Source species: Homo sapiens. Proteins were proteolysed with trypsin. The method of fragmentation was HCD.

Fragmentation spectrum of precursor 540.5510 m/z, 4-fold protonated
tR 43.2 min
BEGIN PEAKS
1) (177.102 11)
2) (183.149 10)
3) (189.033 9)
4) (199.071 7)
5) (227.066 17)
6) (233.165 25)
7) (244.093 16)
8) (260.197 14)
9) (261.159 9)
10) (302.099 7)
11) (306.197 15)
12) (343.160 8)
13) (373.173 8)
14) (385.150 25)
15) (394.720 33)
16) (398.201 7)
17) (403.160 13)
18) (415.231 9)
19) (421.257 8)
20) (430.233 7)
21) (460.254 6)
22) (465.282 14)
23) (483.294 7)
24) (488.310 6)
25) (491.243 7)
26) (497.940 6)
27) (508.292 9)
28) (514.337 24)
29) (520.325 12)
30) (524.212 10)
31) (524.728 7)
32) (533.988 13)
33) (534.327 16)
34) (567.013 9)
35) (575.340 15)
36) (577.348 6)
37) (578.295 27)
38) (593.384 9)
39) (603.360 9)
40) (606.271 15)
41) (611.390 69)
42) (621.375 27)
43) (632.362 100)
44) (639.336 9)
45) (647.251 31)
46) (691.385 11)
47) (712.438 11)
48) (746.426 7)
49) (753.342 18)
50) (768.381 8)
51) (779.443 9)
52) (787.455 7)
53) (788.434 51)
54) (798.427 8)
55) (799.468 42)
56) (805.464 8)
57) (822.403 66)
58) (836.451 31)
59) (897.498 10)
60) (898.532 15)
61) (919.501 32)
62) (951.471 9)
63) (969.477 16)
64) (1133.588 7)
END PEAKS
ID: LGLHVTPSNVDQVSTPPAAKK (very strong)
PTMs: none; Molecular formula: C95H159N27O30; Calculated monoisotopic mass: 2158.1746 Da; Precursor error: +0.1 ppm; Share of listed intensity explained: 30%; Cleavages seen: 11 of 20; Source protein: Bromodomain adjacent to zinc finger domain protein 1A (BAZ1A, Q9NRL2); Taxon: Homo sapiens; Stretches of unproven order: L1-H4, P7-S8, V10-D11, P17-K21
Explained peaks: {"y6": 611.390, "y8": 799.468, "b9": 919.501, "b6": 621.375, "y5": 514.337, "y9": 898.532, "y6^2": 306.197, "internal PPAAK": 465.282, "b5": 520.325, "y7": 712.438, "b6-H2O": 603.360, "b8": 805.464, "b4": 421.257, "internal VDQ": 343.160, "b11": 1133.588, "b8-H2O": 787.455, "internal PSNV": 398.201, "b9^2": 460.254}
Likely co-fragmented peptide: EDGFGSEVIK (2+), giving y2 260.197, b3 302.099, y4 488.310, y5 575.340, y6 632.362, y8 836.451